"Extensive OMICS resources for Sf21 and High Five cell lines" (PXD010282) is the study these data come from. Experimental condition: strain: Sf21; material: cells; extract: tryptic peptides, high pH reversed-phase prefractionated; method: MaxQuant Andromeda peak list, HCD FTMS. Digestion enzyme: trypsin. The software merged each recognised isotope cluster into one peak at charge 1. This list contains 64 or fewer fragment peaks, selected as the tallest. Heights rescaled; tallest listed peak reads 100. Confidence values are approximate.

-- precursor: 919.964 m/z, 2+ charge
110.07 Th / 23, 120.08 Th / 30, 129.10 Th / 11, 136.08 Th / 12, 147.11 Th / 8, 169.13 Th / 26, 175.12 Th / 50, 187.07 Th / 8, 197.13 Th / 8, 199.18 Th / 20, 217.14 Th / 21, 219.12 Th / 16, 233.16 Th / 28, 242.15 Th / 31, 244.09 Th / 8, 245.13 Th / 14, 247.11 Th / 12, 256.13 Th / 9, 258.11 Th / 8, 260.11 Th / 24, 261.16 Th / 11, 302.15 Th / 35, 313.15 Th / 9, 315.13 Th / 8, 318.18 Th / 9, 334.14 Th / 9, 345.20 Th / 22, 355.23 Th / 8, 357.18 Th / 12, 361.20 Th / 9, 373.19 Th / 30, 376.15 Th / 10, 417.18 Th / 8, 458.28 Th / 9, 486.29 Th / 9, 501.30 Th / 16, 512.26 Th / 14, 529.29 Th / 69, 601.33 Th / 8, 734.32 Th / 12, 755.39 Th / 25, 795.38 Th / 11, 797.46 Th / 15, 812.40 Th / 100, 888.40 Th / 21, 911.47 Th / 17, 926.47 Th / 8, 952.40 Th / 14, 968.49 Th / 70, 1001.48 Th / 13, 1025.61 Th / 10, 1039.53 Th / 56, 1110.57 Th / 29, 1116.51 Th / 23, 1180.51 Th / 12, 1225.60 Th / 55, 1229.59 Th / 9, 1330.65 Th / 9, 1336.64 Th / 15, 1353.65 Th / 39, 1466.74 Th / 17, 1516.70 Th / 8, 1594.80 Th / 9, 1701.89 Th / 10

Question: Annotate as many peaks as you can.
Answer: y1 175.12, y2 361.20, y4 529.29, y6 755.39, y7 812.40, y8 911.47, y9 968.49, y10 1039.53, y11 1110.57, y12 1225.60, y13 1353.65, y14 1466.74, y16 1594.80, b2 245.13, b3 302.15, b4 373.19, y4-NH3 512.26, y7-NH3 795.38, a2 217.14, a4 345.20, internal DA 187.07, internal LQ 242.15, internal QD 244.09, internal DAA 258.11, internal MGA 260.11, internal QDA 315.13, internal LQD 357.18

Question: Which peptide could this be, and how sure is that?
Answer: LMGALQDAAGVGPEPAWR, 99%

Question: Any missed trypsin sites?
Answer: There are none.

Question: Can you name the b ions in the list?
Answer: b2, b3 and b4.